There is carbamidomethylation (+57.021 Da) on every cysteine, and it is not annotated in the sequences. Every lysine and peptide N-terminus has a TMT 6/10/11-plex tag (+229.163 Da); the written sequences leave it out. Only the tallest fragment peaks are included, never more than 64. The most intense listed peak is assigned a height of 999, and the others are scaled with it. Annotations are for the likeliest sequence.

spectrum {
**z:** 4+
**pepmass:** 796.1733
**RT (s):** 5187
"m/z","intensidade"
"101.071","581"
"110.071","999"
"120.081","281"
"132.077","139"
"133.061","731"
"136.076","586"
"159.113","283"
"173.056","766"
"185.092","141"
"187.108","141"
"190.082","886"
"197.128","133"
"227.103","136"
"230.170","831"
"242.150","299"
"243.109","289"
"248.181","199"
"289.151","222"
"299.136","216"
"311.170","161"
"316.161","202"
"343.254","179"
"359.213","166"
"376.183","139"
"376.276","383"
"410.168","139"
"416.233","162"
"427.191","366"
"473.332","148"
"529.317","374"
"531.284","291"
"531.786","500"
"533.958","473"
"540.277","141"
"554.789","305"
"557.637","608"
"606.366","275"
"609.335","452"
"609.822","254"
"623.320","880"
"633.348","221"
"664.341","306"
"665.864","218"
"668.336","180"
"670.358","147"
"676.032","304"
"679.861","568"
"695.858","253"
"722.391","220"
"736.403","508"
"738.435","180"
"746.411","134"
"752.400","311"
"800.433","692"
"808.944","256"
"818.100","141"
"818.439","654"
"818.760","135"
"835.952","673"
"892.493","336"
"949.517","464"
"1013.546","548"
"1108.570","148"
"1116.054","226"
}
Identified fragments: [(101.071, "immonium Q"), (110.071, "immonium H"), (120.081, "immonium F"), (133.061, "y1"), (159.113, "internal SV-CO"), (173.056, "y2-NH3"), (185.092, "internal PS"), (187.108, "internal SV"), (190.082, "y2"), (230.170, "tag ion"), (242.150, "internal LQ"), (243.109, "internal NQ"), (289.151, "y3"), (299.136, "internal PSN"), (359.213, "b1"), (376.183, "y4"), (427.191, "internal NQPS"), (533.958, "b11^3"), (540.277, "internal PSNQL"), (554.789, "b7^2"), (557.637, "b12^3"), (623.320, "b8^2"), (633.348, "b14^3"), (668.336, "internal PSNQLQ"), (676.032, "b15^3"), (679.861, "b9^2"), (736.403, "b10^2"), (746.411, "b4"), (800.433, "b11^2"), (818.100, "b19^3"), (835.952, "b12^2"), (892.493, "b13^2"), (949.517, "b14^2"), (1013.546, "b15^2"), (1108.570, "b7")]
Best hit: EIHHSFQHLLQALNQPSNQLQLSVGN
Certainty: high, 99%
Formula: C137[13C]4H222N41[15N]O42 | Precursor mass error: +0.3 ppm | Matched intensity: 66% | Backbone bonds with an ion: 16 of 25 | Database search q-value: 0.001 | Order not fixed by the main ion series: I2-H4, S5-Q7, P16-Q19, L20-L22

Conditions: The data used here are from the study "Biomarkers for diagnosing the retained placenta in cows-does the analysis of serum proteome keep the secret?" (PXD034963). Sample from Bos taurus. Recorded for this sample: material: serum; time: 12-24 h after calving; mixed groups: retained placenta and physiologic puerperium samples plus pooled internal standard. The peptides result from digestion with trypsin. Run on Q Exactive.